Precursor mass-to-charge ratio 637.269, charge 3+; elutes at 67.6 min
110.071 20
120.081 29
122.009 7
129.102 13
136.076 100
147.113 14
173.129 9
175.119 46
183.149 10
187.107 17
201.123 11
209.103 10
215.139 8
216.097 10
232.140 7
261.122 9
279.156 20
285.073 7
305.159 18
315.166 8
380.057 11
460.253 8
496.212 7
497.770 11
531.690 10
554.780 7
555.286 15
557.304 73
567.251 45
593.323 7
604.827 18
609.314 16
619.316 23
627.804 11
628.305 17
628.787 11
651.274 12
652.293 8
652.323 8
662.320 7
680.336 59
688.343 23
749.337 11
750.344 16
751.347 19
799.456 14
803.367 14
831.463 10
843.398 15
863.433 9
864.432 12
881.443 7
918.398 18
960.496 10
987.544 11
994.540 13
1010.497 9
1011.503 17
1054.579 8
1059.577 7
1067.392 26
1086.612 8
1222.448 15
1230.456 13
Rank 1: HATGEAIYC(mmts)DDMPAVDR - 99%
PTMs: methylthio (MMTS) blocking on C9 | Formula: C78H120N22O28S3 | Monoisotopic mass: 1908.7805 Da | Bond coverage: 11 of 16 | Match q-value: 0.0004 | Source protein: Aldehyde oxidase 1 (Aox1, Q9Z0U5) | Measured neutral mass: 1908.785 Da
What each peak is: 175.119 (y1), 460.253 (y4), 557.304 (y5), 279.156 (y5^2), 688.343 (y6), 803.367 (y7), 918.398 (y8), 1067.392 (y9), 1230.456 (y10), 209.103 (b2), 496.212 (b5), 567.251 (b6), 680.336 (b7), 843.398 (b8), 1222.448 (b11), 662.320 (b7-H2O), 380.057 (internal-C(mmts)DD), 110.071 (imm. H), 136.076 (imm. Y)

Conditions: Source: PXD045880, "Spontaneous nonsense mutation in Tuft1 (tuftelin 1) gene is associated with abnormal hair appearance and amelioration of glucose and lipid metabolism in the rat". The biological material was derived from Rattus norvegicus. Recorded for this sample: strain: BXH6 recombinant inbred; material: liver; genotype: wild type. The digest was prepared with trypsin. Fragmentation: HCD; instrument: Orbitrap Exploris 480.